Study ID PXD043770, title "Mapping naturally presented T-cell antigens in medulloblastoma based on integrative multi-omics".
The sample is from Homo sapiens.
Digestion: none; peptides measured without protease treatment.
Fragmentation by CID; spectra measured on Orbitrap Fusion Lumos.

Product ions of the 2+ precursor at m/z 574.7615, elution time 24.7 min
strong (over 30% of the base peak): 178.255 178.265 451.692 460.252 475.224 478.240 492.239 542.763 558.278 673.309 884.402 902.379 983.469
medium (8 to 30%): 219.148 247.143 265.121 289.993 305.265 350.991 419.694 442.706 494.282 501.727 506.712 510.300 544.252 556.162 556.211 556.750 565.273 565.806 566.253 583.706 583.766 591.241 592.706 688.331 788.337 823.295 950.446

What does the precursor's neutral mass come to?
The m/z less the proton mass (1.00728), all multiplied by 2, is 1147.508 Da.

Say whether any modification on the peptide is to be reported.
Yes. Modification entry: oxidation on M9.

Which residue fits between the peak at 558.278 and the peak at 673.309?
Here the gap is 115.031, a match for aspartate (D) with its residue mass of 115.027.

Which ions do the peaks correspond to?
219.148 = a2, 247.143 = b2, 265.121 = y2, 419.694 = y7-64(2+), 442.706 = b7(2+), 451.692 = y7(2+), 492.239 = b8(2+), 494.282 = y4-64, 542.763 = prec-64(2+), 558.278 = y4, 566.253 = prec-17(2+), 591.241 = b5, 673.309 = y5, 788.337 = y6, 884.402 = b7, 902.379 = y7, 983.469 = b8

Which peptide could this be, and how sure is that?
{"FVNDDRHVM[Oxidation]": "99%"}

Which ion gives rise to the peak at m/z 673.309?
The ion y5 gives the peak at m/z 673.309; it corresponds to the last 5 residues (DRHVM), charge 1+.

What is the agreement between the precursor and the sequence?
Theoretical m/z 574.7613; mass error +0.4 ppm.